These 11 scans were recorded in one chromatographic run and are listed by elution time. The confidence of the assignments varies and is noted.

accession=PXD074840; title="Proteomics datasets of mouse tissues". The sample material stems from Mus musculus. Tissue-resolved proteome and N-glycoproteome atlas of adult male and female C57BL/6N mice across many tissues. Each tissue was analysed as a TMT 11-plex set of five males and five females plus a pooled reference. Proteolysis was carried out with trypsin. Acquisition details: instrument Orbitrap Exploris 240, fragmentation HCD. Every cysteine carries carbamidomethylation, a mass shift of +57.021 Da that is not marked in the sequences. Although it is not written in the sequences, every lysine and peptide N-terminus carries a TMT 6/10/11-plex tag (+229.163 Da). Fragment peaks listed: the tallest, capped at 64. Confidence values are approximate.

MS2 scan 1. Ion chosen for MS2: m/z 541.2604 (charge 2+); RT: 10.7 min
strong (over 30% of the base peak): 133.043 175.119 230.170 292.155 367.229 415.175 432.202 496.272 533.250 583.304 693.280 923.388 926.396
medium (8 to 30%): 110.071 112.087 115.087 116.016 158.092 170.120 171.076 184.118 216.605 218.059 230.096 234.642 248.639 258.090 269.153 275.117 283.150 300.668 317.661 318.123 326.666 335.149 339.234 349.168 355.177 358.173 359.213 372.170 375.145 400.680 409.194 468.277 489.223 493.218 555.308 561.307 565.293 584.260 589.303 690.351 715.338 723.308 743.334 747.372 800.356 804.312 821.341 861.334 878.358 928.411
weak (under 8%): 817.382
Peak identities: 112.087: imm. R-NH3 | 133.043: imm. C(cam) | 158.092: y1-NH3 | 175.119: y1 | 230.170: tag ion | 318.123: y2-NH3 | 335.149: y2 | 359.213: b1 | 375.145: y3-NH3 | 493.218: y4 | 561.307: a3 | 589.303: b3 | 690.351: b4 | 723.308: y6 | 747.372: b5
Suggested sequence: ETETGCR
Probability correct: 99%
Theoretical neutral mass: 1080.5073 Da; Source protein: Murinoglobulin-1 (Mug1, P28665); Residues: 271-277
Further peaks fit a co-eluting peptide: HESCGQCTPCR/3 at m/z 540.90, with 432.202: y3 | 496.272: b2 | 533.250: y4 | 583.304: b3 | 693.280: y5 | 743.334: b4 | 800.356: b5 | 821.341: y6 | 878.358: y7 | 928.411: b6

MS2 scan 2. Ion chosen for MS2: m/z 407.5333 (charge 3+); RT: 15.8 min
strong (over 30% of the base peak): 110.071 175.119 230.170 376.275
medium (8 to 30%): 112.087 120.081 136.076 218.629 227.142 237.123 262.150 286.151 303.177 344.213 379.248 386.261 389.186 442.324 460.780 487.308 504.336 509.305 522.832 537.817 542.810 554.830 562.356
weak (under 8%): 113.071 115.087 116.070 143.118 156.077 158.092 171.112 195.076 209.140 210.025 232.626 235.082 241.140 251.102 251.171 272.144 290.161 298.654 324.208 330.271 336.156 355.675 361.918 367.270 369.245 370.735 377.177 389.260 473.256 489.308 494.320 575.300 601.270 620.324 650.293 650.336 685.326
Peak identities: 110.071: imm. H | 112.087: imm. R-NH3 | 120.081: imm. F | 158.092: y1-NH3 | 175.119: y1 | 230.170: tag ion | 262.150: y2 | 344.213: b1 | 377.177: y3 | 473.256: b2 | 601.270: y5 | 620.324: b3
Suggested sequence: NEFSHDSR
Probability correct: 99%
Theoretical neutral mass: 1219.5785 Da; Source protein: Ras-related protein Rab-25 (Rab25, Q9WTL2); Residues: 35-42

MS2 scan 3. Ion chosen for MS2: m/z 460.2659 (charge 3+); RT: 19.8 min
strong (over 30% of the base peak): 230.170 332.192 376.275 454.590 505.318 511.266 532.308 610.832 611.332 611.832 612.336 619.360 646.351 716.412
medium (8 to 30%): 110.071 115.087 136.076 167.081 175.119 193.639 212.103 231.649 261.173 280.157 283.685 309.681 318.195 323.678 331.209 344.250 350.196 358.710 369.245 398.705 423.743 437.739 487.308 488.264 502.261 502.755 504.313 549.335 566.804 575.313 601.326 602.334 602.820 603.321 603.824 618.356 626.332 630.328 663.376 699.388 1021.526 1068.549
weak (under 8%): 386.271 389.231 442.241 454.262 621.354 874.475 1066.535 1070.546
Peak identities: 136.076: imm. Y | 193.639: b1²⁺ | 212.103: int. NP | 230.170: tag ion | 323.678: b3-NH3²⁺ | 332.192: b3²⁺ | 350.196: y4-NH3²⁺ | 358.710: y4²⁺ | 376.275: y1 | 386.271: b1 | 437.739: b5²⁺ | 454.262: prec-H2O³⁺ | 454.590: prec-NH3³⁺ | 487.308: y2-H2O | 502.261: b6²⁺ | 505.318: y2 | 532.308: b2-NH3 | 549.335: b2 | 602.334: y3-NH3 | 619.360: y3 | 646.351: b3-NH3 | 663.376: b3 | 699.388: y4-NH3 | 716.412: y4 | 874.475: b5
Suggested sequence: RYNPNEK
Probability correct: 99%
Theoretical neutral mass: 1377.7770 Da; Source protein: Myosin light chain kinase 2, skeletal/cardiac muscle (Mylk2, Q8VCR8); Residues: 449-455

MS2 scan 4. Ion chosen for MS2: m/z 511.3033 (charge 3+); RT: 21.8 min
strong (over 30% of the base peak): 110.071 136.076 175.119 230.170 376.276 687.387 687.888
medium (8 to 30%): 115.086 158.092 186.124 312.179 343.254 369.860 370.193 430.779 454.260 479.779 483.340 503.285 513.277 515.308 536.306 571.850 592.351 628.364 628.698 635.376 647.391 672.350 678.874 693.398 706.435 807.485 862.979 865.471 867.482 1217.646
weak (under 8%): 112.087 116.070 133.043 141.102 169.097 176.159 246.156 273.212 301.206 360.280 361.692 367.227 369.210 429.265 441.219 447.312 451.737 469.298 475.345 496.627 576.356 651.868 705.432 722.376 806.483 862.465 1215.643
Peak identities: 112.087: imm. R-NH3 | 158.092: y1-NH3 | 175.119: y1 | 230.170: tag ion | 273.212: a1 | 301.206: b1 | 429.265: b2 | 430.779: y5²⁺ | 479.779: y6-NH3²⁺ | 515.308: b5²⁺ | 571.850: b6²⁺ | 672.350: b4
Suggested sequence: AQQDKLNTR
Probability correct: 99%
Theoretical neutral mass: 1530.8884 Da; Source protein: Spectrin beta chain, non-erythrocytic 1 (Sptbn1, Q62261); Residues: 928-936

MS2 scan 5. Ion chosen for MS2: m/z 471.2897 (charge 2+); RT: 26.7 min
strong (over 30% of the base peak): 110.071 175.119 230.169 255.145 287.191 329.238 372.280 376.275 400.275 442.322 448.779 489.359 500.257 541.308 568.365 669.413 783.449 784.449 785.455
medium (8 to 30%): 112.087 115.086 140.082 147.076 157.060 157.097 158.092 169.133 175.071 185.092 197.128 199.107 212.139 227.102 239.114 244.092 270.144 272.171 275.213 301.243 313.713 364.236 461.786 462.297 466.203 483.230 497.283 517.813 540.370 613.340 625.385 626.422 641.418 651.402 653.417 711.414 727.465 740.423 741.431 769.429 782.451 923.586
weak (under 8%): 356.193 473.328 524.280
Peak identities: 112.087: imm. R-NH3 | 158.092: y1-NH3 | 175.119: y1 | 230.169: tag ion | 301.243: a1 | 329.238: b1 | 442.322: b2 | 483.230: y5-NH3 | 500.257: y5 | 613.340: y6 | 653.417: b5
Suggested sequence: VIPGGNR
Probability correct: 75%
Lower-ranked matches: GIPATPR at M+1 - 5%

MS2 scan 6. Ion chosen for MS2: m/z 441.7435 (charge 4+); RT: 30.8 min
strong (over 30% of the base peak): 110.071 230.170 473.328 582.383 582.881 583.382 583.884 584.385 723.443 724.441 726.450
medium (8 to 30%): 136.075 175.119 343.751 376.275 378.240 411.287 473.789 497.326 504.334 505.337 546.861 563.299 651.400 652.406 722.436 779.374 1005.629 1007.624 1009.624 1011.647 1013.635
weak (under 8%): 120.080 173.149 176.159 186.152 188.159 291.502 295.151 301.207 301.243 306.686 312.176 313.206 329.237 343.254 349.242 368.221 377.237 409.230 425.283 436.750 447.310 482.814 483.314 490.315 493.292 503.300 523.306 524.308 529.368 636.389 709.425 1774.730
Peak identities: 110.071: imm. H | 120.080: imm. F | 175.119: y1 | 230.170: tag ion | 291.502: y7³⁺ | 295.151: y2-NH3 | 301.207: b1 | 312.176: y2 | 368.221: y6²⁺ | 409.230: y3 | 436.750: y7²⁺ | 493.292: y8²⁺ | 563.299: b3 | 779.374: b5
Suggested sequence: AFDTDIHAVRPHR
Probability correct: 90%
Theoretical neutral mass: 1762.9430 Da; Source protein: Histidine ammonia-lyase (Hal, P35492); Residues: 347-359

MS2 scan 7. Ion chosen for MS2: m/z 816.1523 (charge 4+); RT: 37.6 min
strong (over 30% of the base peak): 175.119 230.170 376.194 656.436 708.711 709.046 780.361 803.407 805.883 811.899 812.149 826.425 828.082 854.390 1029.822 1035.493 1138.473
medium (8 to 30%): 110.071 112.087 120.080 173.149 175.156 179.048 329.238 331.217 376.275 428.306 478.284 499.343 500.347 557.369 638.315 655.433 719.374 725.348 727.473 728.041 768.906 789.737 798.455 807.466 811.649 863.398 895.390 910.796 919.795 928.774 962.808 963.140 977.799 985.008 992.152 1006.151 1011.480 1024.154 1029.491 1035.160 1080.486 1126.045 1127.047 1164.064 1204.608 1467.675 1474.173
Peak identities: 112.087: imm. R-NH3 | 120.080: imm. F | 175.119: y1 | 230.170: tag ion | 331.217: b1 | 376.194: y3 | 478.284: b2 | 638.315: b3 | 708.711: b12³⁺ | 709.046: b12³⁺ M+1 | 719.374: b8²⁺ | 725.348: b4 | 728.041: y14³⁺ | 768.906: b9²⁺ | 780.361: y6 | 789.737: b14³⁺ | 798.455: int. PEKVD | 803.407: y16³⁺ | 805.883: y11²⁺ | 811.649: prec-H2O⁴⁺ | 811.899: prec-NH3⁴⁺ | 812.149: prec-NH3⁴⁺ M+1 | 826.425: b10²⁺ | 828.082: b15³⁺ | 854.390: b5 | 863.398: y12²⁺ | 895.390: y7 | 919.795: b17³⁺ | 928.774: y19³⁺ | 962.808: b18³⁺ | 963.140: b18³⁺ M+1 | 977.799: y20³⁺ | 1029.822: b20³⁺ | 1080.486: b7 | 1138.473: y9 | 1204.608: y16²⁺
Suggested sequence: TFCSEPEKVDKDNEDFQESNR
Probability correct: 99%
Theoretical neutral mass: 3260.5864 Da; Source protein: Ceruloplasmin (Cp, Q61147); Residues: 237-257

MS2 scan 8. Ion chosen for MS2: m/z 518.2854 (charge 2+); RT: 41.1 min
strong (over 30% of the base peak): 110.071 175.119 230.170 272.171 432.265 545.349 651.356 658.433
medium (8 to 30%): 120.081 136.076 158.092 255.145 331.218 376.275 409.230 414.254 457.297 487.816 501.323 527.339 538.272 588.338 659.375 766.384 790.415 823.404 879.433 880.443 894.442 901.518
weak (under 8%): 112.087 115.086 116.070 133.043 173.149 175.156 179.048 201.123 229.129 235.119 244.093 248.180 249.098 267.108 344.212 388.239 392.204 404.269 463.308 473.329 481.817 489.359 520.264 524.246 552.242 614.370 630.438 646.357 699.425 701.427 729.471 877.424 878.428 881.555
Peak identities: 112.087: imm. R-NH3 | 158.092: y1-NH3 | 175.119: y1 | 229.129: y2-NH3 | 230.170: tag ion | 344.212: b1 | 457.297: b2 | 588.338: b3 | 659.375: b4 | 790.415: b5
Suggested sequence: NLMAMAR
Probability correct: 90%
Theoretical neutral mass: 1034.5568 Da; Source protein: Synaptic vesicle membrane protein VAT-1 homolog (Vat1, Q62465); Residues: 310-316

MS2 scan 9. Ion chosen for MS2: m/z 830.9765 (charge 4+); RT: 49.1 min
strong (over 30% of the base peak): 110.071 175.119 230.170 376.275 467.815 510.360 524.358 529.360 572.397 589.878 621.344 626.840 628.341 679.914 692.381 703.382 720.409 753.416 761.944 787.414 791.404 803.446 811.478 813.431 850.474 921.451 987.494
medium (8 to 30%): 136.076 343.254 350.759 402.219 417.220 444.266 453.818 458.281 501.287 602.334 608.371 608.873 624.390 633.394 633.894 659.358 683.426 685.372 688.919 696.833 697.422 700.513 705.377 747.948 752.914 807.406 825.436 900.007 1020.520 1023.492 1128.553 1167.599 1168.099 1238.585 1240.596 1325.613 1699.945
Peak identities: 110.071: imm. H | 230.170: tag ion | 343.254: b1 | 350.759: b2²⁺ | 376.275: y1 | 467.815: b4²⁺ | 524.358: b5²⁺ | 529.360: y5²⁺ | 572.397: y3 | 589.878: b6²⁺ | 624.390: b7-H2O²⁺ | 633.394: b7²⁺ | 633.894: b7²⁺ M+1 | 679.914: y7²⁺ | 683.426: y4-NH3 | 697.422: b8²⁺ | 700.513: b2 | 761.944: b9²⁺ | 811.478: b10²⁺ | 850.474: y10²⁺ | 900.007: y11²⁺ | 1699.945: y10
Suggested sequence: IKPHLMSQEVPEDWDKQPVK
Probability correct: 99%
Theoretical neutral mass: 3319.8774 Da; Source protein: Protein disulfide-isomerase (P4hb, P09103); Residues: 353-372

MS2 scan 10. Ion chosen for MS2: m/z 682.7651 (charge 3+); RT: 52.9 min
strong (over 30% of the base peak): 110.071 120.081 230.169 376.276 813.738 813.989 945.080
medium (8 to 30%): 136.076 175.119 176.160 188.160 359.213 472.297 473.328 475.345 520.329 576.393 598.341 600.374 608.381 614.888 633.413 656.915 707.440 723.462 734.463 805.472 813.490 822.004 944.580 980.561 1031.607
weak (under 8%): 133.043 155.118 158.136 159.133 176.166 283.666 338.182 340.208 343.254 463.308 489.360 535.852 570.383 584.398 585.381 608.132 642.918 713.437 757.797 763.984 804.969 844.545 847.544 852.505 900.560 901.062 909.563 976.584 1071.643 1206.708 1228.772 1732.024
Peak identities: 230.169: tag ion | 359.213: b1 | 376.276: y1 | 463.308: y2 | 472.297: b2 | 520.329: y3 | 535.852: b5²⁺ | 585.381: b3 | 600.374: b6²⁺ | 633.413: y4 | 656.915: b7²⁺ | 707.440: b8²⁺ | 713.437: b4 | 734.463: y5 | 763.984: b9²⁺ | 844.545: y11²⁺ | 847.544: y6 | 976.584: y7
Suggested sequence: ELIQKELTIGSK
Probability correct: 99%
Theoretical neutral mass: 2045.2705 Da; Source protein: Protein S100-A6 (S100a6, P14069); Residues: 36-47

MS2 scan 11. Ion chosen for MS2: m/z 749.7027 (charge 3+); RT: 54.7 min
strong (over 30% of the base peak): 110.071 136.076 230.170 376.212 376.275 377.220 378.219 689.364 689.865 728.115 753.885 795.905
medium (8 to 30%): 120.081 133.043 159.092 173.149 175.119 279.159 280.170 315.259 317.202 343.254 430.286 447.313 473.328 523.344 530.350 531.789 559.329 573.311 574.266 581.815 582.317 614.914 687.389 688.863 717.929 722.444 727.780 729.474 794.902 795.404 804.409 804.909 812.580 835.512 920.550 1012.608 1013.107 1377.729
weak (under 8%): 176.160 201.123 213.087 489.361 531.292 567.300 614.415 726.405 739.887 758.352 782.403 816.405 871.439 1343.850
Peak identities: 110.071: imm. H | 120.081: imm. F | 136.076: imm. Y | 159.092: imm. W | 175.119: y1 | 230.170: tag ion | 317.202: b1 | 567.300: y5 | 816.405: b5
Suggested sequence: SPSWEPFRDWYPAHSR
Probability correct: 90%
Theoretical neutral mass: 2246.0860 Da; Source protein: Heat shock protein beta-1 (Hspb1, P14602); Residues: 13-28